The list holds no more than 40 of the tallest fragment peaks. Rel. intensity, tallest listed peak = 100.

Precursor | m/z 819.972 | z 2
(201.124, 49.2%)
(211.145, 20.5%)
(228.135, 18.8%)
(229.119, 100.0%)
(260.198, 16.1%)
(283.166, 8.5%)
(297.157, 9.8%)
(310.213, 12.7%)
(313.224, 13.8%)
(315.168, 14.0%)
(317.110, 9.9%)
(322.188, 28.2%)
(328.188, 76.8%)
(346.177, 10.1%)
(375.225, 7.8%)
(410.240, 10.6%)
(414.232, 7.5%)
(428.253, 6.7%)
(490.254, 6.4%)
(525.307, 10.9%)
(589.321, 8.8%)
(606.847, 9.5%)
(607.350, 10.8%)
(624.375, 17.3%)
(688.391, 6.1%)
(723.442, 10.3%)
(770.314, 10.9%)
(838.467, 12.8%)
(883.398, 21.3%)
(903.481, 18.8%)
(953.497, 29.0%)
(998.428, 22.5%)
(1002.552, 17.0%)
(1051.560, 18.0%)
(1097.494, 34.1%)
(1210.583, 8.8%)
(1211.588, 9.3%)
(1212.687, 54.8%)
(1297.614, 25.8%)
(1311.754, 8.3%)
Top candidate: DLVVPLVSQVVDN[Deamidated]LK
P(correct): 99%
Close rivals: nothing close
Formula: C74H127N17O24
Monoisotopic mass: 1637.9240 Da
Matched intensity: 63%
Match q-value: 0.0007
Source protein: Apolipophorin isoform X1 (LOC113521068, A0A6J1X726)
Neutral mass: 1637.929 Da
Order taken from the database: D1-L2, P5-L6, S8-Q9, L14-K15
Peak labels: {"b2+": 229.119, "b3+": 328.188, "y11+": 1212.687, "a2+": 201.124, "internal PL": 211.145, "internal QV": 228.135, "y8+": 903.481, "internal PLVSQV": 624.375, "y9+": 1002.552, "y2+": 260.198, "internal VSQ": 315.168, "internal VPL": 310.213, "internal PLVSQ": 525.307, "y11++ isotope": 607.350, "internal VSQ-H2O": 297.157, "y11++": 606.847, "y5+": 589.321, "y12+": 1311.754, "y3+": 375.225, "internal LVSQ": 428.253, "y4+": 490.254, "y6+": 688.391}

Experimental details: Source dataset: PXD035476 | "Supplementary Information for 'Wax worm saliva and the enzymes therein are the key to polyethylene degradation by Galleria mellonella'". The specimen is from Galleria mellonella. The proteins underwent trypsin digestion. Recorded on Q Exactive HF.